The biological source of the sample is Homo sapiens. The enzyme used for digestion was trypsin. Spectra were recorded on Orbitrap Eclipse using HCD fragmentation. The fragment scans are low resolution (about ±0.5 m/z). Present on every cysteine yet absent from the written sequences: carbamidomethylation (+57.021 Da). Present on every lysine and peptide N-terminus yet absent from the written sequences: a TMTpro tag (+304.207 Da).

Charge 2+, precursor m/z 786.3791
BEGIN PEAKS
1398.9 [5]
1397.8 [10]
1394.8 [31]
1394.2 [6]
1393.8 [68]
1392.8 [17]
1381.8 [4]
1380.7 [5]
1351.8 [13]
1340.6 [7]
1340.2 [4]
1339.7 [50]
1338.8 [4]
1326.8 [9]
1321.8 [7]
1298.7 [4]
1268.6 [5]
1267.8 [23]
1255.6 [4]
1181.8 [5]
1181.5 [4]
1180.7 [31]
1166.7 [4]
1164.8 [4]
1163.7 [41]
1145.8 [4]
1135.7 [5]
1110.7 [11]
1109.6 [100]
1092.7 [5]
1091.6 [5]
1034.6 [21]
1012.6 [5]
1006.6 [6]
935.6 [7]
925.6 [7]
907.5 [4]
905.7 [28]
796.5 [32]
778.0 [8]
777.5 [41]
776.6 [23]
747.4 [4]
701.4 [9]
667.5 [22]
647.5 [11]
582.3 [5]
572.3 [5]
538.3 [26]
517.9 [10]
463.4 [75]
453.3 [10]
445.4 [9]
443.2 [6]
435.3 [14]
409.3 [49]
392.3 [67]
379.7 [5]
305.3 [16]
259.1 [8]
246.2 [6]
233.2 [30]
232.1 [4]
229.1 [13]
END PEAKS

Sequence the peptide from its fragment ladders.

A precursor at m/z 786.3791 with charge 2+ means a neutral mass of 1570.744 Da.

The y series goes from the C-terminus, and its starting value is water plus a proton (19.018):
y2 246.2: +227.2 = tentatively A + R, or L/I + N, or Q + V, order unknown
y3 409.3: +163.1 = Y
y4 538.3: +129.0 = E
y5 667.5: +129.2 = E
y6 796.5: +129.0 = E
y7 925.6: +129.1 = E
y8 1012.6: +87.0 = S
y9 1109.6: +97.0 = P
y10 1180.7: +71.1 = A
Taking the last y ion from MH+ leaves 391.1 = S with the terminal +304.21

From a start of one proton (1.007), the b ions read from the N-terminal end:
b1 392.3: +391.3 = S with the terminal +304.21
b ion 647.5: +255.2 = tentatively R + V, order unknown
b ion 776.6: +129.1 = E
b ion 905.7: +129.1 = E
b ion 1034.6: +128.9 = E
b ion 1163.7: +129.1 = E
b ion 1326.8: +163.1 = Y
b ion 1397.8: +71.0 = A
From the final b ion to the full peptide (MH+, water subtracted): 155.9 = R

The spectrum matches SAPSEEEEYAR, whose calculated mass is 1570.744 Da.

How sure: 99%
What each peak is: 246.2 = y2, 392.3 = b1, 409.3 = y3, 435.3 = a2, 445.4 = b2-H2O, 463.4 = b2 or y7²⁺, 538.3 = y4, 647.5 = b4, 667.5 = y5, 776.6 = b5, 777.5 = p-H2O²⁺, 796.5 = y6, 905.7 = b6, 907.5 = y7-H2O, 925.6 = y7, 1006.6 = a7, 1012.6 = y8, 1034.6 = b7, 1091.6 = y9-H2O, 1092.7 = y9-NH3, 1109.6 = y9, 1110.7 = y9 13C, 1135.7 = a8, 1145.8 = b8-H2O, 1163.7 = b8, 1164.8 = b8 13C, 1180.7 = y10, 1298.7 = a9, 1326.8 = b9, 1397.8 = b10, 1398.9 = b10 13C